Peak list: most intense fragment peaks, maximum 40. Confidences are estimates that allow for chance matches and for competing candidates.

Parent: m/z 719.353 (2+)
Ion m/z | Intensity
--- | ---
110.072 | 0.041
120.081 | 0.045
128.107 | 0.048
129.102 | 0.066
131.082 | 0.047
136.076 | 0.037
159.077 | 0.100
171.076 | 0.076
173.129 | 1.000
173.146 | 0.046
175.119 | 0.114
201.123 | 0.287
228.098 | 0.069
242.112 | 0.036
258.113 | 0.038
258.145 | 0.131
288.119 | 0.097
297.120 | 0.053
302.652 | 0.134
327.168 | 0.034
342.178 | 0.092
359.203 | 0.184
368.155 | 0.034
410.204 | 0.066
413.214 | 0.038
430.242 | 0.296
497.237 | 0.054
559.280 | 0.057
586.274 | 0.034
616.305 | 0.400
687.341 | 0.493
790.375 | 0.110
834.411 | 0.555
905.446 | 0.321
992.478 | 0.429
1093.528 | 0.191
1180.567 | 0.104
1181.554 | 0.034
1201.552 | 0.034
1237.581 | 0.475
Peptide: SIGSTSAFAGEAPSR (0.99)
Molecular formula: C60H96N18O23
Theoretical neutral mass: 1436.6896 Da
Bond coverage: 12 of 14
Interpreted peaks:
- 120.081: imm. F
- 131.082: internal-SA-CO
- 159.077: internal-SA
- 173.129: a2
- 175.119: y1
- 201.123: b2
- 258.145: b3
- 327.168: b4-H2O
- 342.178: y3-NH3
- 359.203: y3
- 413.214: y4-NH3
- 430.242: y4
- 559.280: y5
- 616.305: y6
- 687.341: y7
- 834.411: y8
- 905.446: y9
- 992.478: y10
- 1093.528: y11
- 1180.567: y12
- 1237.581: y13

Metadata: Source organism: Echinococcus multilocularis. Sample details: material: metacestode vesicle tissue; method: nanoLC C18, Q Exactive, data-dependent label-free. Proteins were subjected to digestion with trypsin. These are HCD spectra.